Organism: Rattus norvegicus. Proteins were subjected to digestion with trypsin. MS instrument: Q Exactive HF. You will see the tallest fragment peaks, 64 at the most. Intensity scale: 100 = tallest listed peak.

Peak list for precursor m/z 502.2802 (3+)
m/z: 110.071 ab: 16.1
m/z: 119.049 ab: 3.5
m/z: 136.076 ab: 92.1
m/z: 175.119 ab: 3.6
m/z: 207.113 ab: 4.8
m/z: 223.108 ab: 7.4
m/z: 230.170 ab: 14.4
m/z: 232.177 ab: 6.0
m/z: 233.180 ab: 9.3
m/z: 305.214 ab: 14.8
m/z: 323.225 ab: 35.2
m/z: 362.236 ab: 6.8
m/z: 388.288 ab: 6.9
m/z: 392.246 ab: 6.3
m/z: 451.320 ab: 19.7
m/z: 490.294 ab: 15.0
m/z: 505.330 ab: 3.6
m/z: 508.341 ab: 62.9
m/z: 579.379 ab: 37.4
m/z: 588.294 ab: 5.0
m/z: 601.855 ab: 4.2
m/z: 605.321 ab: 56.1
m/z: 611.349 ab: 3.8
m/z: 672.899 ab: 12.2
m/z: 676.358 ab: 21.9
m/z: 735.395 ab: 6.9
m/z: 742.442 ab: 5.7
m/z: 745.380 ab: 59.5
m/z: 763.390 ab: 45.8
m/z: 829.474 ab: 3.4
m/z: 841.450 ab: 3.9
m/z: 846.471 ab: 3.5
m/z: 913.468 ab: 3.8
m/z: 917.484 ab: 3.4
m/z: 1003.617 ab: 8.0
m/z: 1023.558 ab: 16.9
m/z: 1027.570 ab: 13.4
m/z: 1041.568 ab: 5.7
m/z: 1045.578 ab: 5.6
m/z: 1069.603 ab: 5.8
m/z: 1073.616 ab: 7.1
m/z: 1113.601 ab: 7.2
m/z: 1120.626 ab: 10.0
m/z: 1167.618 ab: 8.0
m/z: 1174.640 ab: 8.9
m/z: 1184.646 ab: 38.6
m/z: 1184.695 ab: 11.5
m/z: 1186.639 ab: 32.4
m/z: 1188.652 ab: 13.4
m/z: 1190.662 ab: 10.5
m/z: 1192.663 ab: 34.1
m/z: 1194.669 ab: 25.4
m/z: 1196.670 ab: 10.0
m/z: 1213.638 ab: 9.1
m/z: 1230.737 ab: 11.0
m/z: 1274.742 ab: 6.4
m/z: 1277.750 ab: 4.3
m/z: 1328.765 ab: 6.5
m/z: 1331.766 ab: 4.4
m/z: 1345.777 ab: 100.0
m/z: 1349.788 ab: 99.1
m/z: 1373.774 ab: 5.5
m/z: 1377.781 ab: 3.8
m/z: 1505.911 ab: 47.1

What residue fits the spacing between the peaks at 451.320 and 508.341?
Observed difference: 57.021. Matching residue: glycine (G). Residue mass: 57.021.

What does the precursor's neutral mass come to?
Neutral mass: 1503.819 Da; formula: (m/z − 1.00728) × 3.

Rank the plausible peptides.
(+304.21)-GQDASYAGK(+304.21) 0.99

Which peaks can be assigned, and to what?
* 136.08 = immonium Y
* 305.21 = cleaved tag
* 362.24 = b1
* 451.32 = y1
* 490.29 = b2
* 508.34 = y2
* 579.38 = y3
* 588.29 = b3-NH3
* 605.32 = b3
* 676.36 = b4
* 735.40 = a5
* 742.44 = y4
* 745.38 = b5-H2O
* 763.39 = b5
* 829.47 = y5

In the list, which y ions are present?
y1, y2, y3, y4 and y5.

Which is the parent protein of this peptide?
Neuronal tyrosine-phosphorylated phosphoinositide-3-kinase adaptor 2 (Nyap2, A0A8I5ZK71), residues 82 to 90.

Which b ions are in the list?
b1, b2, b3, b4 and b5.

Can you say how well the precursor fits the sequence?
Compared with the calculated m/z (502.2799), the error amounts to +0.6 ppm.